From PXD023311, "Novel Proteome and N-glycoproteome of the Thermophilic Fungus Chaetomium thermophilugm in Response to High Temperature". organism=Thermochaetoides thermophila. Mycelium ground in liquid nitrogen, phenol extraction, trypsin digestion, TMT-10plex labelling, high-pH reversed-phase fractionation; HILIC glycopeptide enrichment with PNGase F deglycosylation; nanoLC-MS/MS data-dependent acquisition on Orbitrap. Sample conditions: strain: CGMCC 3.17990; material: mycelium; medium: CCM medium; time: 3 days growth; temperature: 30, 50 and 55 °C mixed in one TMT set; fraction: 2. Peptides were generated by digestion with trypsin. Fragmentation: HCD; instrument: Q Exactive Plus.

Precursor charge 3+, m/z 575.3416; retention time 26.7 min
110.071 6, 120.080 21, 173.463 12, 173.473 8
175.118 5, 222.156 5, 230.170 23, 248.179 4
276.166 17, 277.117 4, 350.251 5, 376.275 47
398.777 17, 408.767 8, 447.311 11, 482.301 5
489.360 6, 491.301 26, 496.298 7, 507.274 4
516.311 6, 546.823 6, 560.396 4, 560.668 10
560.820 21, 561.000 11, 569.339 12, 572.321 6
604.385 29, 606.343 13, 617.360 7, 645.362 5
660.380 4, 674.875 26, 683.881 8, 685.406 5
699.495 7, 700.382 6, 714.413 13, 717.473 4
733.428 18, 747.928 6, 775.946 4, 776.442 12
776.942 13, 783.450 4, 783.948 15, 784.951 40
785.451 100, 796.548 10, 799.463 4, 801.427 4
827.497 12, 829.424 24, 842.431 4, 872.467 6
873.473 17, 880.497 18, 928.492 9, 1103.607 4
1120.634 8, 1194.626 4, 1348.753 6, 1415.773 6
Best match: [TMT6plex]-FRPTIFELDK[TMT6plex] (secure, 99%)
Calculated monoisotopic mass: 1723.0074 Da; Cleavages seen: 5 of 9; Protein match: Isochorismatase-like domain-containing protein (CTHT_0024050, G0S546); Location: 24-33; Species: Chaetomium thermophilum; Order not shown by the fragments: F1-I5
Explained peaks:
imm(F): 120.08
tag ion: 230.17
y1: 376.28
y2: 491.30
b6++: 496.30
b2-NH3: 516.31
b7++: 560.82
p-H2O+++: 569.34
y3: 604.39
b8++: 617.36
b9++: 674.88
b4-NH3: 714.41
y4: 733.43
b5-NH3: 827.50
y5: 880.50
b7-NH3: 1103.61
b7: 1120.63
b9: 1348.75